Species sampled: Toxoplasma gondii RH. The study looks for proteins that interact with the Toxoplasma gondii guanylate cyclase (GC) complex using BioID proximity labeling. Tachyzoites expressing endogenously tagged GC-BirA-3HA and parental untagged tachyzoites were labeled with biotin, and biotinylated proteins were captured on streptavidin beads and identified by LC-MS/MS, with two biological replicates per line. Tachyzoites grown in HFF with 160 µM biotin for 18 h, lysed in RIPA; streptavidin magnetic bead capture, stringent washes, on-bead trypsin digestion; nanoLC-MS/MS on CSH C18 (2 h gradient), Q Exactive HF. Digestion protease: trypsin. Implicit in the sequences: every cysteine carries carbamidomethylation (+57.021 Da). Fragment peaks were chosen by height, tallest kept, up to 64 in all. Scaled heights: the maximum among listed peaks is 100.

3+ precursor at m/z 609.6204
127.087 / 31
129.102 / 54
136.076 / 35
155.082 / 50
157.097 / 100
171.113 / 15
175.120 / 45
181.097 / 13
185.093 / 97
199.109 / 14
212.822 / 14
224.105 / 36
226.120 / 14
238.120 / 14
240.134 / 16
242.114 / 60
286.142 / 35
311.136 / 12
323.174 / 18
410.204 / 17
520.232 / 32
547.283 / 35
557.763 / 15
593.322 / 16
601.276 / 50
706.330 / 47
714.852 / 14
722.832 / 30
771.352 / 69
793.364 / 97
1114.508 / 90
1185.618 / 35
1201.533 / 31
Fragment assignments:
175.120: y1 +R
520.232: y5
706.330: y7 +SV
793.364: y8 +S
1114.508: y11 +PSH
557.763: y11^2+
1201.533: y12 +S
601.276: y12^2+
722.832: y15^2+ +GSV
771.352: y16^2+ +P
185.093: b2 +SP
286.142: b3 +T
157.097: a2
127.087: internal-PG-28
155.082: internal-PG
171.113: internal-PT-28
181.097: internal-PT-18
199.109: internal-PT
224.105: internal-PGS-18
242.114: internal-PGS
Match: SPTPGSVSPSHSSVCGAGR, probability 99%
Formula: C73H119N25O28S
Monoisotopic mass: 1825.8377 Da
Precursor error: +0.9 ppm
Matched intensity: 77%
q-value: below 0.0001
From protein: Putative nucleoporin FG repeat region protein (BN1205_098490, A0A125YJZ0)
Species: Toxoplasma gondii
Order not fixed by the main ion series: S1-P2, G5-V7, P9-H11, S13-V14, C15-G18